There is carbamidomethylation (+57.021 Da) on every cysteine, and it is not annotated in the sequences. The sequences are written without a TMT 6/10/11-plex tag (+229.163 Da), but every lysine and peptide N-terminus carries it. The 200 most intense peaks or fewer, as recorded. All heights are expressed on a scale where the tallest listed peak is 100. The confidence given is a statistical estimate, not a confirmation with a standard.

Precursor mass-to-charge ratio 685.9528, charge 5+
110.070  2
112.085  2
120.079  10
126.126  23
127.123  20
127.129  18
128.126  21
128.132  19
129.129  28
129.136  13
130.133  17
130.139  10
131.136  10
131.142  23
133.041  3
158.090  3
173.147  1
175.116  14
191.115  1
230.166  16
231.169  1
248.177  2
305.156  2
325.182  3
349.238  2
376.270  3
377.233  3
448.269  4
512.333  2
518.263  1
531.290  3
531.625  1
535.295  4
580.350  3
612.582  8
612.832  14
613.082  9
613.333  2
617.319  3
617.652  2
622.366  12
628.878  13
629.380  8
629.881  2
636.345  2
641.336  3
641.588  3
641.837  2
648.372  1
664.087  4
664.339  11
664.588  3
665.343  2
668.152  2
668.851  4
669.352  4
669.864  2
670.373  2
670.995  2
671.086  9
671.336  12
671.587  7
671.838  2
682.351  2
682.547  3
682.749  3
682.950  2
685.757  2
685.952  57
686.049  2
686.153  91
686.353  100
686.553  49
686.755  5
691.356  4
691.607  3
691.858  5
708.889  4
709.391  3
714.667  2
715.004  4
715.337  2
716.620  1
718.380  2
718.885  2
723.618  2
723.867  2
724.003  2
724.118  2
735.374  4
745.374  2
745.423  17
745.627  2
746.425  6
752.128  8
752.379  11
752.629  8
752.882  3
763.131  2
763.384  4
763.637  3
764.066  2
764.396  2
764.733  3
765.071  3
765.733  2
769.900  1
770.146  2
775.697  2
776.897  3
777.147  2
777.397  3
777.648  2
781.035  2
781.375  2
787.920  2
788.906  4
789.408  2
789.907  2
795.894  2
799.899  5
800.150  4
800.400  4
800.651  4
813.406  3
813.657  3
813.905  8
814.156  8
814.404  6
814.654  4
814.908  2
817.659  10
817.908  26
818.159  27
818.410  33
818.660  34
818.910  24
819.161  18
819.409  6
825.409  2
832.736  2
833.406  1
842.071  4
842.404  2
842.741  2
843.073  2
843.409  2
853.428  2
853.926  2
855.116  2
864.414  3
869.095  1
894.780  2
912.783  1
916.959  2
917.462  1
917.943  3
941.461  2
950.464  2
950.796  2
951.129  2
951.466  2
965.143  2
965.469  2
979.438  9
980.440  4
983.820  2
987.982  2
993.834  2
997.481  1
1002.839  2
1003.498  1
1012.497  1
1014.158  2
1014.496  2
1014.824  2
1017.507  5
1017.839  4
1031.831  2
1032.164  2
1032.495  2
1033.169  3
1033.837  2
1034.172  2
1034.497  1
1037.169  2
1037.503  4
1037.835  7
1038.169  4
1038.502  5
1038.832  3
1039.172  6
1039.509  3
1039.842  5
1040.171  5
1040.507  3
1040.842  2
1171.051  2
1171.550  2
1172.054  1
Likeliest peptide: FASEAEDKVREECCPGKPLNVFR, confident, 99%
Precursor error: -16.4 ppm
Matched intensity: 55%
Cleavages seen: 18 of 22
Source protein: Leucine--tRNA ligase, cytoplasmic (Lars1, Q8BMJ2)
Position in protein: 1042-1064
Protein's organism: Mus musculus
Residues the ladder does not order: S3-E4, G16-K17, N20-F22
Fragment annotation:
112.085,immonium R-NH3
120.079,immonium F
126.126,reporter ion
127.123,reporter ion
127.129,reporter ion
128.126,reporter ion
128.132,reporter ion
129.129,reporter ion
129.136,reporter ion
130.133,reporter ion
130.139,reporter ion
131.136,reporter ion
131.142,reporter ion
133.041,immonium C(cam)
158.090,y1-NH3
175.116,y1
230.166,intact tag
231.169,intact tag 13C
305.156,y2-NH3
325.182,int(PLN)
349.238,a1
377.233,b1
448.269,b2
512.333,int(PGK)
518.263,y4-NH3
531.290,b10+++
531.625,b10+++ 13C
535.295,y4
580.350,y8++
617.319,b12+++
617.652,b12+++ 13C
628.878,y9++
629.380,y9++ 13C
629.881,y9++ 13C2
636.345,a4
648.372,y5
664.339,b4
665.343,b4 13C
668.851,b8++
669.352,b8++ 13C
682.351,parent-H2O^5
682.547,parent-NH3^5
682.749,parent-NH3^5 13C
682.950,parent-NH3^5 13C2
685.952,parent^5
686.153,parent^5 13C
686.353,parent^5 13C2
686.553,parent^5 13C3
708.889,y10++
709.391,y10++ 13C
718.380,b9++
718.885,b9++ 13C
724.003,b14+++
735.374,b5
745.423,y6
746.425,y6 13C
787.920,b10-NH3++
788.906,y11++
789.408,y11++ 13C
789.907,y11++ 13C2
853.428,y12++
853.926,y12++ 13C
864.414,b6
916.959,b12-NH3++
917.462,b12-NH3++ 13C
917.943,y13++
979.438,b7
980.440,b7 13C

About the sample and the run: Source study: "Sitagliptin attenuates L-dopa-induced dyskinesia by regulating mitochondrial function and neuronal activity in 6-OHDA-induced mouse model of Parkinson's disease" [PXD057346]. Source species: Mus musculus. Striatal proteins digested on S-Trap with trypsin/LysC, TMT 11-plex labelled, pooled, high-pH reversed-phase fractionated into 24 fractions; nanoLC on C18 with Orbitrap Exploris 240 plus FAIMS Pro (CV -45/-60), HCD MS/MS. Digestion: trypsin. Mass spectrometer: Orbitrap Exploris 240. Fragmentation method: HCD.